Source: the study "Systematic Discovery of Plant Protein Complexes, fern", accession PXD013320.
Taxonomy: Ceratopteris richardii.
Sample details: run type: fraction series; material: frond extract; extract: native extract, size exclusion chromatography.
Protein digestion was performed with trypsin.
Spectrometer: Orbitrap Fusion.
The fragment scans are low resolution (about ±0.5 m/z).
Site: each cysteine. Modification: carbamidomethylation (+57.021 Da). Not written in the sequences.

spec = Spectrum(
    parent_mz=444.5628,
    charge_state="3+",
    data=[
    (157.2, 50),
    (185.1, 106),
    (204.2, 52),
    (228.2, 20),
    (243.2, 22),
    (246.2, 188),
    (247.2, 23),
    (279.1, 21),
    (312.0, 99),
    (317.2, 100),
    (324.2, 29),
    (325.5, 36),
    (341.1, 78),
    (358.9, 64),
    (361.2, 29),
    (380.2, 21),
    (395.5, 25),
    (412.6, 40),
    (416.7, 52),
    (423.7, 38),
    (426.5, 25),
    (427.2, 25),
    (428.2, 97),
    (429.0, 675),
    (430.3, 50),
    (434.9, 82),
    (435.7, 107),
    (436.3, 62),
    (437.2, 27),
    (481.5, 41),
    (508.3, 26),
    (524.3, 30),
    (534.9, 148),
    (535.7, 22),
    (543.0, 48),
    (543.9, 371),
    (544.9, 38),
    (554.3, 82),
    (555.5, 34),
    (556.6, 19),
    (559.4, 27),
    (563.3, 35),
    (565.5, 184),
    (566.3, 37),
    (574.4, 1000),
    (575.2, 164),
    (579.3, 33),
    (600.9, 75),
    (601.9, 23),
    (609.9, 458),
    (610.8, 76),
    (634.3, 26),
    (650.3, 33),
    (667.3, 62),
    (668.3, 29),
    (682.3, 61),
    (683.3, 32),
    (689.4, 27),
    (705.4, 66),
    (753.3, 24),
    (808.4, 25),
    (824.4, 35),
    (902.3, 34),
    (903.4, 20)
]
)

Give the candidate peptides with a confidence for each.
{"LAWHAAGTYDVK": 0.99}

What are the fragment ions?
y10++ 574.4; y11++ 609.9; b10++ 543.9; y2 246.2; y10-H2O++ 565.5; b10-H2O++ 534.9; b2 185.1; y6 682.3; a2 157.2; y9++ 481.5; y8 824.4; b6 650.3; b5 579.3; y6 iso1 683.3; y4 524.3; y3 361.2; b4 508.3; b8 808.4; y7 753.3; y2-H2O 228.2

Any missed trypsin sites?
None present.

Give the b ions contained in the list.
b2, b4, b5, b6, b8 and b10.

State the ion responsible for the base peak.
m/z 574.4 corresponds to y10++, i.e. the last 10 residues (WHAAGTYDVK), charge 2+.